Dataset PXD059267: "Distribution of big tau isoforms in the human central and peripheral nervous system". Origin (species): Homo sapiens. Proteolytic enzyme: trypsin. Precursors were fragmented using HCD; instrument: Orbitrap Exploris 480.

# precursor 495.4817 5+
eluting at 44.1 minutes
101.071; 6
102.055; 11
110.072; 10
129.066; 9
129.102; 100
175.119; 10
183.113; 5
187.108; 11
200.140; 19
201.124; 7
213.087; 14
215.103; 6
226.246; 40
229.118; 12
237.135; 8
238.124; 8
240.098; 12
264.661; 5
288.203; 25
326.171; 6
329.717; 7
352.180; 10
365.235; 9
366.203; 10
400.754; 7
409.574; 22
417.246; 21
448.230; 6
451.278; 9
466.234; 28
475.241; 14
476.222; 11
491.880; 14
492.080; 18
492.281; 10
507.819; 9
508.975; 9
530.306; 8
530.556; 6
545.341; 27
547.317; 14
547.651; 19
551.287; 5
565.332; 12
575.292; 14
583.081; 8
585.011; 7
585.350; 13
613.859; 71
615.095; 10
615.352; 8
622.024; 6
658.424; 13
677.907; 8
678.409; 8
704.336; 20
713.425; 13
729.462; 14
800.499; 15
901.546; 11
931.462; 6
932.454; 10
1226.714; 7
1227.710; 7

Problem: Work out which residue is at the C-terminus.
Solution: That is arginine (R).

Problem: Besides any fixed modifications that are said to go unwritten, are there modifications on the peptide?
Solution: No, there is none to report.

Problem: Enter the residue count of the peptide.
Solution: A total of 22 residues.

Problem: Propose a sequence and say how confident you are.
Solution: QQVHVELDVAKPDLTAALKEIR
How sure: secure
Other possibilities: -

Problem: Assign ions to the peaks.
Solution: 101.071 (a1+), 102.055 (E immonium), 110.072 (H immonium), 175.119 (y1+), 187.108 (int DV-CO), 200.140 (int AK), 201.124 (int VE-CO), 213.087 (int PD), 215.103 (int DV), 229.118 (int VE), 237.135 (int VH), 238.124 (b4-H2O++), 240.098 (b2-NH3+), 264.661 (y4-NH3++), 288.203 (y2+), 326.171 (int PDL), 329.717 (y5++), 352.180 (b6-H2O++), 365.235 (y6++), 400.754 (y7++), 409.574 (y11+++), 417.246 (y3+), 451.278 (y8++), 466.234 (b8-H2O++), 475.241 (b8++), 476.222 (b4-NH3+), 491.880 (prec-H2O^5), 492.080 (prec-NH3^5), 492.281 (prec-NH3^5 isotope), 507.819 (y9++), 508.975 (y14+++), 545.341 (y4+), 547.317 (y15+++), 547.651 (y15+++ isotope), 551.287 (b10-H2O++), 565.332 (y10++), 575.292 (b5-NH3+), 585.011 (y16+++), 585.350 (y16+++ isotope), 613.859 (y11++), 658.424 (y5+), 677.907 (y12++), 678.409 (y12++ isotope), 704.336 (b6-NH3+), 713.425 (y13++), 729.462 (y6+), 800.499 (y7+), 901.546 (y8+), 931.462 (b8-H2O+), 932.454 (b8-NH3+), 1226.714 (y11+), 1227.710 (y11+ isotope)